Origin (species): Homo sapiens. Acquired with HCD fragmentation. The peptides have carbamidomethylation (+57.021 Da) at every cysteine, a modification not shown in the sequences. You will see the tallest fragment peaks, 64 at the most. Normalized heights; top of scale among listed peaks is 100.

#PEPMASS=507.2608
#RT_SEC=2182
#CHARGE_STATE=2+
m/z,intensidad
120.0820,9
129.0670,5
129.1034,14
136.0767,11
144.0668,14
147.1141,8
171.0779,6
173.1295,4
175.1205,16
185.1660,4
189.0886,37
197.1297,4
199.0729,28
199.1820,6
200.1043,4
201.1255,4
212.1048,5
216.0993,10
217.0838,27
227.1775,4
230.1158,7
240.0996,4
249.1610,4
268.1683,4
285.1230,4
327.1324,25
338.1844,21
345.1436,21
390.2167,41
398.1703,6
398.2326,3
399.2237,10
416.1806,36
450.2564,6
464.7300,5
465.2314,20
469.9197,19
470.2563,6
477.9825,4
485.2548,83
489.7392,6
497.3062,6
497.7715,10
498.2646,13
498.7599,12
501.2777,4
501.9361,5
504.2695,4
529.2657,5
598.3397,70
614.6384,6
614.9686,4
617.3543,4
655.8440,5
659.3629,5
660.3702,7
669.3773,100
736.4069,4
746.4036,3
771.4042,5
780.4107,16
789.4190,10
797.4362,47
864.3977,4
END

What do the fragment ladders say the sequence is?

Neutral precursor mass: 1012.507 Da, from m/z 507.2608 at charge 2+.

y series, read from the C-terminus, beginning at water plus a proton (19.018):
y1 175.1205: +156.1027 = R
y2 338.1844: +163.0639 = Y
y3 485.2548: +147.0704 = F
y4 598.3397: +113.0849 = L/I
y5 669.3773: +71.0376 = A
y6 797.4362: +128.0589 = Q
Spacing between the final y ion and MH+: 216.08 = a gap that fits D + T, or E + S (order open)

b ladder, starting at 1.007 for a proton, read from the N-terminus:
b2 217.0838: +216.0765 = a gap that fits D + T, or E + S (order open)
b3 345.1436: +128.0598 = Q
b4 416.1806: +71.0370 = A
b5 529.2657: +113.0851 = L/I
The last b ion falls 466.24 short of MH+ minus water, which corresponds to a gap of unknown composition

These singly charged ions give only part of the sequence: [216.0765 Da]QALFYR. Read L as L or I.

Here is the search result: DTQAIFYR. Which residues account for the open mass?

216.0765 = DT (calculated 216.075)
Peptide mass: 1012.498 Da (calculated).

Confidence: 99%
Explained peaks: 175.1205 y1, 338.1844 y2, 485.2548 y3, 598.3397 y4, 669.3773 y5, 797.4362 y6, 399.2237 y6++, 217.0838 b2, 345.1436 b3, 416.1806 b4, 529.2657 b5, 780.4107 y6-NH3, 199.0729 b2-H2O, 327.1324 b3-H2O, 398.1703 b4-H2O, 189.0886 a2, 200.1043 QA internal, 212.1048 TQ-H2O internal, 230.1158 TQ internal, 120.0820 imm. F, 136.0767 imm. Y